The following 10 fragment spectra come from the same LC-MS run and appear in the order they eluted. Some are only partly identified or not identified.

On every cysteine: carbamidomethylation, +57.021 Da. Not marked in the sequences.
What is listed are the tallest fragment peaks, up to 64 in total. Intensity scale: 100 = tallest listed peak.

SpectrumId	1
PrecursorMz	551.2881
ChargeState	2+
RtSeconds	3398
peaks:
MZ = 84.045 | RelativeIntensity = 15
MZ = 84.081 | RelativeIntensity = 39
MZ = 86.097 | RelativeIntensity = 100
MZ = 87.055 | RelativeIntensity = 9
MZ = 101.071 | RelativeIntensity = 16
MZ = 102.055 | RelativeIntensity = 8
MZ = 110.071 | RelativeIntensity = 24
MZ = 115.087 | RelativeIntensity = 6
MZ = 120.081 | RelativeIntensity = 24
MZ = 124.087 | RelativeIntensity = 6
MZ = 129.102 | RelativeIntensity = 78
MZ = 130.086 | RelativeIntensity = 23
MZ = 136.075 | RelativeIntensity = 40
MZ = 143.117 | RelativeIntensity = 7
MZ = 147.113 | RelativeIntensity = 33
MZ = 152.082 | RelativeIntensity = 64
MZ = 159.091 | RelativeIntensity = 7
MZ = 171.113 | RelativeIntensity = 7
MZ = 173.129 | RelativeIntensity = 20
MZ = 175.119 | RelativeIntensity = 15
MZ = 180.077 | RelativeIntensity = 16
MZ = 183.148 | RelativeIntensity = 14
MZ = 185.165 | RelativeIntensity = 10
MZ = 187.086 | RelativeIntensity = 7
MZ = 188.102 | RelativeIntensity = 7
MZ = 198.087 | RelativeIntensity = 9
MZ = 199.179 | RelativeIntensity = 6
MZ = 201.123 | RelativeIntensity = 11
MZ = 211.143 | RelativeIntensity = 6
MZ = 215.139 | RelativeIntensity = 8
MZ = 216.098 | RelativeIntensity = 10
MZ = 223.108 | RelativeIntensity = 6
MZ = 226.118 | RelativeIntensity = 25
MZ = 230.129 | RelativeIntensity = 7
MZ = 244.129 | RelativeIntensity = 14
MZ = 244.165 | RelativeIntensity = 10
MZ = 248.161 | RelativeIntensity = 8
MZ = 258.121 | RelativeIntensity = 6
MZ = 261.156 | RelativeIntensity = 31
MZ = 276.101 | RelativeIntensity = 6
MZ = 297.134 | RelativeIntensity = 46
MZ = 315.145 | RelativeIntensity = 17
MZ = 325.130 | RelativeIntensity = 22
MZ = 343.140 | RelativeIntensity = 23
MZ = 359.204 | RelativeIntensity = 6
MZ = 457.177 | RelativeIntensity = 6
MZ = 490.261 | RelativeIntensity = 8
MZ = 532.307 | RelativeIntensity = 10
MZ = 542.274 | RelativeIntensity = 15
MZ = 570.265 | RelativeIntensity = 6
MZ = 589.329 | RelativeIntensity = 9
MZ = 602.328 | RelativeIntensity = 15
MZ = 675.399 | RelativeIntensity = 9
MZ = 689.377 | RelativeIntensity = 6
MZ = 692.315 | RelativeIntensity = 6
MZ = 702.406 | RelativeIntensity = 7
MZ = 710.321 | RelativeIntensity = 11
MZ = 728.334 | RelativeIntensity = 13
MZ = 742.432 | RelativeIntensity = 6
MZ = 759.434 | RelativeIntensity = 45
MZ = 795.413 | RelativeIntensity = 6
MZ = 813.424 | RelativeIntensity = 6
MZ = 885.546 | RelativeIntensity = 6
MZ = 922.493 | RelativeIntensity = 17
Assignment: EGWGLQGLNK
Confidence: about even, 45%
Competing matches: other - about even, 55%
Measured neutral mass: 1100.562 Da
Fragment ions: 86.10 (L/I immonium), 129.10 (y1-H2O), 84.08 (K-NH3 immonium), 147.11 (y1), 261.16 (y2), 130.09 (y1-NH3), 101.07 (Q immonium), 84.05 (E-H2O immonium), 542.27 (parent-H2O(2+)), 244.13 (y2-NH3), 728.33 (b7), 710.32 (b7-H2O), 87.06 (N immonium), 102.06 (a1), 159.09 (W immonium)

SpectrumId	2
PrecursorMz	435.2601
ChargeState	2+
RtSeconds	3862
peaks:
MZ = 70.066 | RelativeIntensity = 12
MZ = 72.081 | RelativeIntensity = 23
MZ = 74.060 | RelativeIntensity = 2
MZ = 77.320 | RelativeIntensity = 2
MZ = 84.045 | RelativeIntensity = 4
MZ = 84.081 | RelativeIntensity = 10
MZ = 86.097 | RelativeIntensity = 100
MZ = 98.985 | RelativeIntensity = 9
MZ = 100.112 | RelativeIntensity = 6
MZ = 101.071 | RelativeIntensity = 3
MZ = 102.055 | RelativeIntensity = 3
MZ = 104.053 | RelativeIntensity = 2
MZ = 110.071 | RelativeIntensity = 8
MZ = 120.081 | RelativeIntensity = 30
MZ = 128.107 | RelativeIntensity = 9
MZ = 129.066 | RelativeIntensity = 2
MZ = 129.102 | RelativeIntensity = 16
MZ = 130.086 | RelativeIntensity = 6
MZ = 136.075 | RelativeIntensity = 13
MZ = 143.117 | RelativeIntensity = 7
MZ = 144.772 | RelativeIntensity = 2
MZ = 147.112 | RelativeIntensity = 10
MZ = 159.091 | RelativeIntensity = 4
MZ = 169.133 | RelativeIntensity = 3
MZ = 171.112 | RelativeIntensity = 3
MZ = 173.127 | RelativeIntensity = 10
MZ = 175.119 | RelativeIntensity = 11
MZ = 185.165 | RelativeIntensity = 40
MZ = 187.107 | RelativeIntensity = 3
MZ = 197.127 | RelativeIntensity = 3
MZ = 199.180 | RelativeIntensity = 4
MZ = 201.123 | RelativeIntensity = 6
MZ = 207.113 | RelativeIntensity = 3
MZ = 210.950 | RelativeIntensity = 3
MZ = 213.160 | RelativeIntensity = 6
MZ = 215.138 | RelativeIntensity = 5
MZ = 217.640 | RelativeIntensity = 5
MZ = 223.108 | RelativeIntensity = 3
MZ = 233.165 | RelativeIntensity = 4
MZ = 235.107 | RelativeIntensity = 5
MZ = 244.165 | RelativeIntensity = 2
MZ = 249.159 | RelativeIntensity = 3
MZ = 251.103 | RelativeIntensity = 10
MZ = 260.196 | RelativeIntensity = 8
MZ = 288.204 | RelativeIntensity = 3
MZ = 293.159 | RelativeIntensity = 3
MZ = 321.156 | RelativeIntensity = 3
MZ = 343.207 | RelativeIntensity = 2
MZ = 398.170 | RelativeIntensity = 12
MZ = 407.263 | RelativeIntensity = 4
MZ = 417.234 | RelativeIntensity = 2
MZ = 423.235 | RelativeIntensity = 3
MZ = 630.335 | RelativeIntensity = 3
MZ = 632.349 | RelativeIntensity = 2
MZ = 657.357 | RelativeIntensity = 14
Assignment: LVSYFIK
Confidence: less likely, 35%
Competing matches: other - more likely than not, 65%
Measured neutral mass: 868.506 Da
Fragment ions: 86.10 (L/I immonium), 185.17 (a2), 120.08 (F immonium), 72.08 (V immonium), 129.10 (y1-H2O), 657.36 (y5), 136.08 (Y immonium), 398.17 (internal-SYF), 84.08 (K-NH3 immonium), 251.10 (internal-SY), 147.11 (y1), 260.20 (y2), 213.16 (b2), 130.09 (y1-NH3), 407.26 (y3), 187.11 (internal-VS), 223.11 (internal-SY-CO)

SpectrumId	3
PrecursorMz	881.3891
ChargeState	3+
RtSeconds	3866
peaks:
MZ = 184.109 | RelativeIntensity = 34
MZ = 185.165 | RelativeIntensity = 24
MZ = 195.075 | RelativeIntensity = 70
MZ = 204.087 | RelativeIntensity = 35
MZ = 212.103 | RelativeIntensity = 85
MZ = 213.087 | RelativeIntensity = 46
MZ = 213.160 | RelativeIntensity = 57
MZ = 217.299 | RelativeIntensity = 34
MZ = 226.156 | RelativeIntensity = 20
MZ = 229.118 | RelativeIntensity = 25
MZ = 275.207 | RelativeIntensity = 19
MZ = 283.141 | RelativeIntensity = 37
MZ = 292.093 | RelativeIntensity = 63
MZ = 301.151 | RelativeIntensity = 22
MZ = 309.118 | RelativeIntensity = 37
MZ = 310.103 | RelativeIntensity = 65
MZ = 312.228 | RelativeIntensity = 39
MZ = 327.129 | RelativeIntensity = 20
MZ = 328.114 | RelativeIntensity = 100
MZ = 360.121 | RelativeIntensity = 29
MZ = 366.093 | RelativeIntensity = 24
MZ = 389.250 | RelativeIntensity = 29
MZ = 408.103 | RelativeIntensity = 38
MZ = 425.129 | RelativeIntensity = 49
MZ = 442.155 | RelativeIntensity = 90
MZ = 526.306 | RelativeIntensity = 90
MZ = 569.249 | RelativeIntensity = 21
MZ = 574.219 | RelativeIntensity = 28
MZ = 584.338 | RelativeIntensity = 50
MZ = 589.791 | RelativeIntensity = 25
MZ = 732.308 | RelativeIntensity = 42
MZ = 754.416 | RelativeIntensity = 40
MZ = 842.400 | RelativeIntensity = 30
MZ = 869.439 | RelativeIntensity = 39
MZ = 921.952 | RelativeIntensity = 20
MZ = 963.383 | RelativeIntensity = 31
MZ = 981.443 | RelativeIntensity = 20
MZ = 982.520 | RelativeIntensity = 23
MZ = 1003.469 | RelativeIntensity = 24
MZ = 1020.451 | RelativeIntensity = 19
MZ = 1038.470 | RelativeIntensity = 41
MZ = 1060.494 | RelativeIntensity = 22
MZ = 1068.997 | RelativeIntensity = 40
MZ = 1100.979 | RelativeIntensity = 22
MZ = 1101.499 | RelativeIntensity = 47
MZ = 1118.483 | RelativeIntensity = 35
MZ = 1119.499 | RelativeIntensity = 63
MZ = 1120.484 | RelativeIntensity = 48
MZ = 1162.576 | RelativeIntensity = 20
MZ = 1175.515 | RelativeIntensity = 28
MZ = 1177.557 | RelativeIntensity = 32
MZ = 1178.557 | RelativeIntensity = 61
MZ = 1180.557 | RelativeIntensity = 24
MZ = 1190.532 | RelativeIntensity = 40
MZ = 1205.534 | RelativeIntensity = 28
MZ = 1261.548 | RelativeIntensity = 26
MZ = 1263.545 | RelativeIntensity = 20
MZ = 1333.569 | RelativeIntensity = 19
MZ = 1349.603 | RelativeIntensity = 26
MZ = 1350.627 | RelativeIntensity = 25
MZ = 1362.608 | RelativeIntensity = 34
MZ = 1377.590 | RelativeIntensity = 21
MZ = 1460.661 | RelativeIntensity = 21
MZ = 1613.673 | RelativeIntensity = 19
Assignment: NPDDPDM[+15.9949]VDVFM[+15.9949]DHLDIDHNKK
Confidence: highly likely, 90%
Error: +1.1 ppm | Share of listed intensity explained: 36% | Measured neutral mass: 2641.145 Da
Fragment ions: 328.11 (internal-PDD), 526.31 (y4), 442.16 (b4), 212.10 (b2), 195.08 (b2-NH3), 310.10 (b3-NH3), 425.13 (b4-NH3), 754.42 (y6), 869.44 (y7), 309.12 (b3-H2O), 184.11 (a2), 360.12 (internal-PDM[+15.9949]), 389.25 (y3), 574.22 (internal-PDM[+15.9949]VD), 982.52 (y8), 327.13 (b3), 275.21 (y2)

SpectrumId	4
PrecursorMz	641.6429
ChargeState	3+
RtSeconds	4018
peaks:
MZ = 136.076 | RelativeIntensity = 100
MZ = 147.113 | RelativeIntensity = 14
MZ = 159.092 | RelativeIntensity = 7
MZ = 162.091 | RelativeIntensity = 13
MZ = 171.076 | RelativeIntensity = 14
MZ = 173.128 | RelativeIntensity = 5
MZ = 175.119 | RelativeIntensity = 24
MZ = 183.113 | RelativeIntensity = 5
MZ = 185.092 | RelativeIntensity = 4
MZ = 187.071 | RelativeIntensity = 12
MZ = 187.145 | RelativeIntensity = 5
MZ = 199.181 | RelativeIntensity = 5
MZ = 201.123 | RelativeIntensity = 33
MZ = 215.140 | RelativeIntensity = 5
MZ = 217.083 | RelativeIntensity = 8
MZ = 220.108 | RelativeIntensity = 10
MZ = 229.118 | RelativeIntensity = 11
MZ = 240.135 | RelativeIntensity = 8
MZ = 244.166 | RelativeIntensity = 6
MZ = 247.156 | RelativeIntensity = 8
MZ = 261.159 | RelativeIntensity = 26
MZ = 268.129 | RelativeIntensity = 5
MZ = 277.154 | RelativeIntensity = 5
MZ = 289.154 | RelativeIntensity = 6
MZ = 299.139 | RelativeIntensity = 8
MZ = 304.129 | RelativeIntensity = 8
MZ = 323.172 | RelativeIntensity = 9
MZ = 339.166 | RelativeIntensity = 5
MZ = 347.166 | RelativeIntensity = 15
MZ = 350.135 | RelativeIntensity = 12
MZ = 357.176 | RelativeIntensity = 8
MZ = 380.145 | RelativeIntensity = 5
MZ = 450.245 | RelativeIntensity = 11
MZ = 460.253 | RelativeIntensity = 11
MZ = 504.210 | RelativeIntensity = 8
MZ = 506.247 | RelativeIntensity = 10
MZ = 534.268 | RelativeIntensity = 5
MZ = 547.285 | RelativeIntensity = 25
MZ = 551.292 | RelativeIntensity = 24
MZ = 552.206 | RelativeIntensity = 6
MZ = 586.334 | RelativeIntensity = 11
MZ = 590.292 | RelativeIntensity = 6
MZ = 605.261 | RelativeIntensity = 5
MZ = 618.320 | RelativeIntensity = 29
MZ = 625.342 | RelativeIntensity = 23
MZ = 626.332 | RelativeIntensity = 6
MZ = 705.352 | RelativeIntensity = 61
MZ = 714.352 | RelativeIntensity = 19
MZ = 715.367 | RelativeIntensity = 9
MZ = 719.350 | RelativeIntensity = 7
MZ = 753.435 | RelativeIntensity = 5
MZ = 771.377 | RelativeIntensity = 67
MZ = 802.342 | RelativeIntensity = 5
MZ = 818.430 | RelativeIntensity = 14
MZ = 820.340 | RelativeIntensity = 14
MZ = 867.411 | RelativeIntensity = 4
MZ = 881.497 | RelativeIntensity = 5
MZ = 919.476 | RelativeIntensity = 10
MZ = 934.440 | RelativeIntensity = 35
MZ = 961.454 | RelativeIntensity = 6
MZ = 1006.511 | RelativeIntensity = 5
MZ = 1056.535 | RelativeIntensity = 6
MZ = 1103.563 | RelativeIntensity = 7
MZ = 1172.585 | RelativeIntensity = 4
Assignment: DIQM[+15.9949]TQTPSSLSASLGDR
Confidence: almost certain, 99%
Error: +0.9 ppm | Share of listed intensity explained: 29% | Measured neutral mass: 1921.907 Da
Fragment ions: 705.35 (y7), 201.12 (a2), 618.32 (y6), 547.29 (y5), 175.12 (y1), 347.17 (y3), 818.43 (y8), 460.25 (y4), 229.12 (b2), 504.21 (b4), 357.18 (b3), 605.26 (b5), 339.17 (b3-H2O), 1172.59 (y12-H2O)
Likely co-fragmented peptide: EGYYGYTGAFR/2 at m/z 642.29, with 187.07 (b2), 350.14 (b3), 450.25 (y4), 551.29 (y5), 714.35 (y6), 771.38 (y7), 934.44 (y8)

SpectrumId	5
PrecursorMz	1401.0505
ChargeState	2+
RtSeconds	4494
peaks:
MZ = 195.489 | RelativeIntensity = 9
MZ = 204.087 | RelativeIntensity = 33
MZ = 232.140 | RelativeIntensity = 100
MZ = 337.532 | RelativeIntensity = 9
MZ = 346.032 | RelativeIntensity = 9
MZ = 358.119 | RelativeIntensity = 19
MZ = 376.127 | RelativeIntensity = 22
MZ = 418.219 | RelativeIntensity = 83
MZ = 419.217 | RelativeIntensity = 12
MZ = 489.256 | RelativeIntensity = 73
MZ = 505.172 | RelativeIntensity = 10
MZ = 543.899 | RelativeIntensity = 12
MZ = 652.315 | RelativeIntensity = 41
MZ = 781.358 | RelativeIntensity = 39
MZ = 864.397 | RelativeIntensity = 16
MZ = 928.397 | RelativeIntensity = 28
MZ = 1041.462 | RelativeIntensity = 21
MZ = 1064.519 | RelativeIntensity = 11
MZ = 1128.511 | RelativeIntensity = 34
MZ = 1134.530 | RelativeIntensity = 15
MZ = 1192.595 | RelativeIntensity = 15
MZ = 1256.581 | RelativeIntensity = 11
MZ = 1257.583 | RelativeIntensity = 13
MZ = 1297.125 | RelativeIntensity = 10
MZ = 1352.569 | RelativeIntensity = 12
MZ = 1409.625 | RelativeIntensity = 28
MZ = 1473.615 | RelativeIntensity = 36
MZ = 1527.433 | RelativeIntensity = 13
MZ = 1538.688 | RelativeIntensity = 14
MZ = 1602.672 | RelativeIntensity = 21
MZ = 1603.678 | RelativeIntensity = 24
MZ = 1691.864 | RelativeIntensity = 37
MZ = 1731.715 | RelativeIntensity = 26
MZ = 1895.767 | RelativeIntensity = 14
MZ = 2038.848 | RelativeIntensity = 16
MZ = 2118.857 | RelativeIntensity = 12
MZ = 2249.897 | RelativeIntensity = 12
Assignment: CSQEGGGSGSYEEGCQSLM[+15.9949]EYAWGR
Confidence: almost certain, 99%
Error: +2.3 ppm | Share of listed intensity explained: 74% | Measured neutral mass: 2800.086 Da
Fragment ions: 232.14 (y2), 418.22 (y3), 489.26 (y4), 652.32 (y5), 781.36 (y6), 1473.62 (y12), 1128.51 (y9), 1409.63 (y12-CH4SO), 928.40 (y7), 1731.72 (y14), 1603.68 (y13 M+1), 376.13 (b3), 1602.67 (y13), 1041.46 (y8), 358.12 (b3-H2O), 2038.85 (y17), 864.40 (y7-CH4SO), 1257.58 (y10 M+1), 1256.58 (y10), 1064.52 (y9-CH4SO), 505.17 (b4)

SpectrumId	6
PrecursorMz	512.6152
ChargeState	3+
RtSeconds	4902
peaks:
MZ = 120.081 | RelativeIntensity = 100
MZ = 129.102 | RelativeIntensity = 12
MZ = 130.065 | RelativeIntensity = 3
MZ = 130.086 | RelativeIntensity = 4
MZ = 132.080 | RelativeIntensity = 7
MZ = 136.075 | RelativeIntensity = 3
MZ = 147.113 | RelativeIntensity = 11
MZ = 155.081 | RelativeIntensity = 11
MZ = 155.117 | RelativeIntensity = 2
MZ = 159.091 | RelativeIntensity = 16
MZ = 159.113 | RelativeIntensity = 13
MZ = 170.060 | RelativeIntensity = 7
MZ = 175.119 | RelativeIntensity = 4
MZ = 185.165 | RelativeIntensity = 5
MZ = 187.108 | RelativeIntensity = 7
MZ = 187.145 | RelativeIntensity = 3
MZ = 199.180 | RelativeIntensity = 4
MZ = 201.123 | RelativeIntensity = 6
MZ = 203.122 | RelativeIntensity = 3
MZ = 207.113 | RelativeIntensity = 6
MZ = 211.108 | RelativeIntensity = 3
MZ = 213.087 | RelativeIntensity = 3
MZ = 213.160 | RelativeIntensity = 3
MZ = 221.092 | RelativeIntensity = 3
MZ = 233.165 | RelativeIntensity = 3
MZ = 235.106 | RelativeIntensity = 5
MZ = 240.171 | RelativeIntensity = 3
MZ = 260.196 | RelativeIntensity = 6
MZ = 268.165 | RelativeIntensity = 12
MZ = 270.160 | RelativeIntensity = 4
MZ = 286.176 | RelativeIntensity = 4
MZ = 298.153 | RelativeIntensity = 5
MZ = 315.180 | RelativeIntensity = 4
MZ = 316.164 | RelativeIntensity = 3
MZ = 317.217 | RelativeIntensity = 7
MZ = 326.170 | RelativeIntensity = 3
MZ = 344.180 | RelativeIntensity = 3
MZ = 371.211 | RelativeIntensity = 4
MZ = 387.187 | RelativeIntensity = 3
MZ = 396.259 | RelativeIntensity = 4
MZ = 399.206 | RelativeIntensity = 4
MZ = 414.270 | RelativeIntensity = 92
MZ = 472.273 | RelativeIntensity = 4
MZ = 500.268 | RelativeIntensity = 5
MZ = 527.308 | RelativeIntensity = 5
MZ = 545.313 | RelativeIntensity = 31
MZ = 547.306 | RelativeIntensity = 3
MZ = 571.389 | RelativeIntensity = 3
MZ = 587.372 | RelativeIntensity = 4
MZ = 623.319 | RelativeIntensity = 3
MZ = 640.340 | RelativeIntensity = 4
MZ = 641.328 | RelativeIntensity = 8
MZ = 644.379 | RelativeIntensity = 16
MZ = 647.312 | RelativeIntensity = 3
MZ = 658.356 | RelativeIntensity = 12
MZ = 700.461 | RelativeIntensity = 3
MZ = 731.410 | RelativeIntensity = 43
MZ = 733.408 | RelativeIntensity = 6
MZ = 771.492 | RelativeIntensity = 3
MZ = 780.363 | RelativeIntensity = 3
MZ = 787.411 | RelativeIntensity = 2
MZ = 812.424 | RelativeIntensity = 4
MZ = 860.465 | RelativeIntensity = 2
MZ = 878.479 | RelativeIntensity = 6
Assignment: WKETLFSVMPGLK
Confidence: almost certain, 99%
Error: +1.3 ppm | Share of listed intensity explained: 79% | Measured neutral mass: 1534.824 Da
Fragment ions: 120.08 (F immonium), 414.27 (y4), 731.41 (y7), 545.31 (y5), 644.38 (y6), 159.09 (W immonium), 159.11 (y3(2+)), 129.10 (y1-H2O), 658.36 (b5), 268.17 (internal-PGL), 155.08 (internal-PG), 147.11 (y1), 641.33 (b5-NH3), 317.22 (y3), 187.11 (internal-SV), 878.48 (y8), 207.11 (internal-FS-CO), 260.20 (y2), 298.15 (b2-NH3), 235.11 (internal-FS), 130.09 (y1-NH3), 399.21 (internal-MPGL), 315.18 (b2), 396.26 (y4-H2O), 640.34 (b5-H2O), 472.27 (internal-KETL), 326.17 (internal-ETL-H2O), 344.18 (internal-ETL), 860.47 (y8-H2O), 787.41 (b6-H2O)

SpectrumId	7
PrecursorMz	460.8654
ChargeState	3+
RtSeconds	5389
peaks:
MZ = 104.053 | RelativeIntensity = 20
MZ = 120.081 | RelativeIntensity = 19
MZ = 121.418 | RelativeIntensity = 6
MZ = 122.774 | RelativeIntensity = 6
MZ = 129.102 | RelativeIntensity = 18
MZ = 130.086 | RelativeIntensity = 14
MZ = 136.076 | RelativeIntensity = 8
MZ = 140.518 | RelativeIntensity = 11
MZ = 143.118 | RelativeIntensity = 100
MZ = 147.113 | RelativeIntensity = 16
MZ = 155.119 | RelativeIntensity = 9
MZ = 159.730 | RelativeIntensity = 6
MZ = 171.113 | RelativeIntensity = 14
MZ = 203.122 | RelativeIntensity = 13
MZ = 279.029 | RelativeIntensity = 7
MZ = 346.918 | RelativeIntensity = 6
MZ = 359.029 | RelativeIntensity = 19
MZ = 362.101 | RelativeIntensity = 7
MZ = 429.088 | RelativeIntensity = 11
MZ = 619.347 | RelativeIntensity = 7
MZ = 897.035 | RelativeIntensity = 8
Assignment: no peptide assigned
Measured neutral mass: 1379.574 Da

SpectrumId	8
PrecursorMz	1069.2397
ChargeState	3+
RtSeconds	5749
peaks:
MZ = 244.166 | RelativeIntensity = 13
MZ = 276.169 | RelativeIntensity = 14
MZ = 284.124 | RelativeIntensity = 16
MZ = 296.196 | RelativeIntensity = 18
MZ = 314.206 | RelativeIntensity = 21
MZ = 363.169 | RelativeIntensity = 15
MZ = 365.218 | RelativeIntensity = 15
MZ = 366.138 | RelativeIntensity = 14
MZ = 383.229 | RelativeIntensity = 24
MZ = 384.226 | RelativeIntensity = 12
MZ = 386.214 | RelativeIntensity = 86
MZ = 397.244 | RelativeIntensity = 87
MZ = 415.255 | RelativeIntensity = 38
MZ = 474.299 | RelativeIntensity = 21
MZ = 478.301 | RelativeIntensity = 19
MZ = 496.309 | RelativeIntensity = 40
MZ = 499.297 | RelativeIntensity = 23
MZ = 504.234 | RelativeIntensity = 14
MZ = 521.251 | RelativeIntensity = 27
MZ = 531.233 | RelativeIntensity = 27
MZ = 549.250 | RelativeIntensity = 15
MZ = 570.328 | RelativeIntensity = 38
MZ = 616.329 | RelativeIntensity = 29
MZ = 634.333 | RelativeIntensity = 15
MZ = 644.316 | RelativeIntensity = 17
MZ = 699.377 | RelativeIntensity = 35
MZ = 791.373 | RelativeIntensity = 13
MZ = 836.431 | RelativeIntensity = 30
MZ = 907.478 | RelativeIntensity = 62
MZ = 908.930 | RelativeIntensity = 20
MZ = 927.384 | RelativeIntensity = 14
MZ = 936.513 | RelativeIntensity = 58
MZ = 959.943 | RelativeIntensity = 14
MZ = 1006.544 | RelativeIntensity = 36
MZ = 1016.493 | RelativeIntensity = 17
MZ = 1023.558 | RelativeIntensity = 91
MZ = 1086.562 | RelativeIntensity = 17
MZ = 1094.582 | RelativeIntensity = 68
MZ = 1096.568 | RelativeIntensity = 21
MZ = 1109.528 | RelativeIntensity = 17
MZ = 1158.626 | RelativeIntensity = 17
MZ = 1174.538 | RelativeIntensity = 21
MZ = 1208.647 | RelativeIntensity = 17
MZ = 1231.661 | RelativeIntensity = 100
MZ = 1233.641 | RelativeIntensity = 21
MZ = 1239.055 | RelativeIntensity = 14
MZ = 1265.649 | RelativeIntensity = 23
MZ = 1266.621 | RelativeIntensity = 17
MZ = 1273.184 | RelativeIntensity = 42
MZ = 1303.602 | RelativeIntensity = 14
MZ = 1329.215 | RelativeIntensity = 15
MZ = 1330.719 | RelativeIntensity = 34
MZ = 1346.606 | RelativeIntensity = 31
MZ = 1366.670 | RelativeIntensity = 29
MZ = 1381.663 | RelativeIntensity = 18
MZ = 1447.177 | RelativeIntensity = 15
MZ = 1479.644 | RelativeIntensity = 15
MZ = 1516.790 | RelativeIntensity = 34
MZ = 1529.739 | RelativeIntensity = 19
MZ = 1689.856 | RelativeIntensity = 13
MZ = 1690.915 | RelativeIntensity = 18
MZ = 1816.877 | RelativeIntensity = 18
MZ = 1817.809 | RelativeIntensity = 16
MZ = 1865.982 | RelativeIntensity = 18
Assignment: AGFSWIEVTFKNPLVWVHASPEHVVVTR
Confidence: highly likely, 90%
Error: +3.1 ppm | Share of listed intensity explained: 36% | Measured neutral mass: 3204.697 Da
Fragment ions: 1231.66 (y11), 1023.56 (y9), 1094.58 (y10), 936.51 (y8), 1006.54 (y9-NH3), 1516.79 (y13), 1330.72 (y12), 616.33 (y11(2+)), 531.23 (b5-H2O), 521.25 (a5), 474.30 (y4), 1158.63 (y20(2+)), 644.32 (b6-H2O), 1329.22 (y23(2+)), 549.25 (b5), 363.17 (b4), 276.17 (y2), 791.37 (b7)

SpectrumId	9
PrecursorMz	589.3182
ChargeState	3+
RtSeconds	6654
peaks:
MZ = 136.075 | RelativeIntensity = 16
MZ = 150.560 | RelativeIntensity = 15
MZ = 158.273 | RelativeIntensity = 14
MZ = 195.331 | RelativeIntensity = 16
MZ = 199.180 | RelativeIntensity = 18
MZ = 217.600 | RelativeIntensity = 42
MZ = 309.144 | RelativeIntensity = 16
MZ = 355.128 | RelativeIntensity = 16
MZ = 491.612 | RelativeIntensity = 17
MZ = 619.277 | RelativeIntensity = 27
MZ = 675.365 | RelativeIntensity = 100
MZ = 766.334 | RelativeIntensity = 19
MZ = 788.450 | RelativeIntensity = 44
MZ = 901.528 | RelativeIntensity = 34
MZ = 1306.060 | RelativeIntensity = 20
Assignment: DM[+15.9949]ALTAFVLISLQEAK
Confidence: highly likely, 90%
Error: -0.2 ppm | Share of listed intensity explained: 54% | Measured neutral mass: 1764.933 Da
Fragment ions: 675.37 (y6), 788.45 (y7), 901.53 (y8), 619.28 (b6), 766.33 (b7)

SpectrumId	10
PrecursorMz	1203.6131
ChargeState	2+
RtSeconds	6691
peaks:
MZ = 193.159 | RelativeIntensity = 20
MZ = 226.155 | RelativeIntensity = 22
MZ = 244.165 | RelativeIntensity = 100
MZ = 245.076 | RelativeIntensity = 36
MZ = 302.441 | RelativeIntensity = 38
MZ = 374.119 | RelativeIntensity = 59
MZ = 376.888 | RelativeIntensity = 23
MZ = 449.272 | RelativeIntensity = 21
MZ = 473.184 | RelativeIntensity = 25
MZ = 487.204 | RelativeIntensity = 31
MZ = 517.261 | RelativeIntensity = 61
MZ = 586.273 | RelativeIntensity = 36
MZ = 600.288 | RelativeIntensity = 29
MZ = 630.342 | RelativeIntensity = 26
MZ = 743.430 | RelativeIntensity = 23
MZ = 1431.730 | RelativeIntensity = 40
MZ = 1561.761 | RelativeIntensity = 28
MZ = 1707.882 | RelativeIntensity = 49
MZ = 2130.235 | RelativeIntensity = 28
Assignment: ILDEEVFEGDIQQFLITGDPK
Confidence: highly likely, 90%
Error: +4.7 ppm | Share of listed intensity explained: 72% | Measured neutral mass: 2405.212 Da
Fragment ions: 244.17 (y2), 517.26 (y5), 374.12 (internal-DEE), 1707.88 (y15), 1431.73 (y13), 245.08 (internal-DE), 487.20 (internal-LDEE), 600.29 (b5), 630.34 (y6), 473.18 (internal-DEEV), 743.43 (y7), 226.16 (y2-H2O)

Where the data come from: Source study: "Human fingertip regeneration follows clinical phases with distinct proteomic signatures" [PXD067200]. The origin of the sample is Homo sapiens. Sample details: material: wound fluid; clinical group: fingertip amputation wound; treatment: silicone finger cap. The digest was prepared with trypsin. Instrument = Q Exactive HF.